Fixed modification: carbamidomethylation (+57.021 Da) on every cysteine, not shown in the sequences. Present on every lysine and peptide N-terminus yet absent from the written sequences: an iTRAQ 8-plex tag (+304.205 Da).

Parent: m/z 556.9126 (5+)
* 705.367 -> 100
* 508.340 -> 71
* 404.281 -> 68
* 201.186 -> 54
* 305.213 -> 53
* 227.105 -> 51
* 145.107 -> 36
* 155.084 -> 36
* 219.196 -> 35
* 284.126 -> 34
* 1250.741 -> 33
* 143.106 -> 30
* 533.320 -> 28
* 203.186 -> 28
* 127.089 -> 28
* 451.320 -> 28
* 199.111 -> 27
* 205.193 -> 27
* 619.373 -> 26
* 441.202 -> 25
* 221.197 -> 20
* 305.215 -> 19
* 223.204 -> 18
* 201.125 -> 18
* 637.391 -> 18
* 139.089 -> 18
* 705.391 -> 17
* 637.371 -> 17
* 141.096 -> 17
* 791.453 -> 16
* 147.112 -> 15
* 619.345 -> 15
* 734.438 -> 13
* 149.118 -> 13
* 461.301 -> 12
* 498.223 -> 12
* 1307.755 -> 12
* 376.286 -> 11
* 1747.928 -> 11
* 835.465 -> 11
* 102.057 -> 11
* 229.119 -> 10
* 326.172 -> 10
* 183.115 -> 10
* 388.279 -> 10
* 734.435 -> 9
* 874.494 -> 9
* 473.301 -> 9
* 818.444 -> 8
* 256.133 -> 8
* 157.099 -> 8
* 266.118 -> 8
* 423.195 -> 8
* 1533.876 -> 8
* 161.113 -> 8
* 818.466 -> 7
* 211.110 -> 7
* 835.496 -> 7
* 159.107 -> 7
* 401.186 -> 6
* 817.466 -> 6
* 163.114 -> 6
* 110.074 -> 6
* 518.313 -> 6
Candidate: VEGDLKGPEVDIEGPEGK, confident, 99%
Mods: only the fixed ones
Formula: C101[13C]21H202N29[15N]3O40
Precursor error: -3.8 ppm
Explained intensity: 41%
Bond coverage: 13 of 17
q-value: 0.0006
Species: Felis catus
Measured neutral mass: 2779.527 Da
Residues whose order the peaks leave open: G3-D4, P8-E9, V10-D11, I12-E13
Labelled peaks:
* 705.367 -> 100 b4
* 508.340 -> 71 y2
* 404.281 -> 68 b1
* 201.186 -> 54 ?
* 305.213 -> 53 whole tag
* 227.105 -> 51 ?
* 145.107 -> 36 ?
* 155.084 -> 36 ?
* 219.196 -> 35 ?
* 284.126 -> 34 internal GPE
* 1250.741 -> 33 b6
* 143.106 -> 30 ?
* 533.320 -> 28 b2
* 203.186 -> 28 ?
* 127.089 -> 28 ?
* 451.320 -> 28 y1
* 199.111 -> 27 ?
* 205.193 -> 27 ?
* 619.373 -> 26 y3-H2O
* 441.202 -> 25 ?
* 221.197 -> 20 ?
* 305.215 -> 19 ?
* 223.204 -> 18 ?
* 201.125 -> 18 ?
* 637.391 -> 18 y3
* 139.089 -> 18 ?
* 705.391 -> 17 ?
* 637.371 -> 17 ?
* 141.096 -> 17 ?
* 791.453 -> 16 y5
* 147.112 -> 15 ?
* 619.345 -> 15 ?
* 734.438 -> 13 ?
* 149.118 -> 13 ?
* 461.301 -> 12 ?
* 498.223 -> 12 ?
* 1307.755 -> 12 b7
* 376.286 -> 11 a1
* 1747.928 -> 11 ?
* 835.465 -> 11 ?
* 102.057 -> 11 ?
* 229.119 -> 10 ?
* 326.172 -> 10 internal PEV
* 183.115 -> 10 ?
* 388.279 -> 10 ?
* 734.435 -> 9 y4
* 874.494 -> 9 b11^2+
* 473.301 -> 9 ?
* 818.444 -> 8 ?
* 256.133 -> 8 ?
* 157.099 -> 8 ?
* 266.118 -> 8 ?
* 423.195 -> 8 ?
* 1533.876 -> 8 b9
* 161.113 -> 8 ?
* 818.466 -> 7 b5
* 211.110 -> 7 ?
* 835.496 -> 7 ?
* 159.107 -> 7 ?
* 401.186 -> 6 ?
* 817.466 -> 6 ?
* 163.114 -> 6 ?
* 110.074 -> 6 ?
* 518.313 -> 6 ?

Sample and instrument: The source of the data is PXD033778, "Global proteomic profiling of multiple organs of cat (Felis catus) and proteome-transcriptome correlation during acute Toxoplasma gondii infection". Sample species: Felis catus. The sample: time: 7 days post-infection. The peptides come from proteins digested with trypsin. The measurements were made on TripleTOF 5600.